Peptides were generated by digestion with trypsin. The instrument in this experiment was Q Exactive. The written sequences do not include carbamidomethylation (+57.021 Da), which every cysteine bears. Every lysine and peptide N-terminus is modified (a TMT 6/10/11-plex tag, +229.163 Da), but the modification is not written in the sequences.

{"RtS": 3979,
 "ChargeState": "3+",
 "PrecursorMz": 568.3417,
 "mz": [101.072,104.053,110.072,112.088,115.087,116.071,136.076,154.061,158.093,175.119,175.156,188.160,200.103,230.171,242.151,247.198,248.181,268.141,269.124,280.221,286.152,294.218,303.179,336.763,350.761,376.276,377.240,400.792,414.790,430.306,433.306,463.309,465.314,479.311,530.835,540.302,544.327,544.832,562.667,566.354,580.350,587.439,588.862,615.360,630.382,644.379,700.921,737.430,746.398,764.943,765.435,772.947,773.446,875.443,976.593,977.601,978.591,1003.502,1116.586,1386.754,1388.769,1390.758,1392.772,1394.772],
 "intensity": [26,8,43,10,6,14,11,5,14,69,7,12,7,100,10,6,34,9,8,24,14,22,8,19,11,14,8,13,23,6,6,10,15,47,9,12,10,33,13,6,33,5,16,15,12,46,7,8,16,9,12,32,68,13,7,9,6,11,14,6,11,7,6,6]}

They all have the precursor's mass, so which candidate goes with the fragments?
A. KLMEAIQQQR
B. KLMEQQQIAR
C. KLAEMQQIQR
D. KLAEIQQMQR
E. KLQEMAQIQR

It's E: KLQEMAQIQR. Matched ions (b and y): 9 for A, 9 for B, 12 for C, 9 for D and 15 for E.

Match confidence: 99%
Annotation: [(230.171, "tag ion"), (175.119, "y1"), (479.311, "b4^2"), (644.379, "b7^2"), (580.350, "b6^2"), (544.832, "b5^2"), (101.072, "Imm-Q"), (414.790, "b3^2"), (294.218, "b1^2"), (746.398, "y6"), (615.360, "y5"), (286.152, "y2-NH3"), (158.093, "y1-NH3"), (1116.586, "y9"), (562.667, "p-NH3^3"), (875.443, "y7"), (1003.502, "y8"), (350.761, "b2^2"), (112.088, "Imm-R-NH3"), (242.151, "LQ internal"), (303.179, "y2"), (104.053, "Imm-M"), (700.921, "b8^2"), (200.103, "AQ internal")]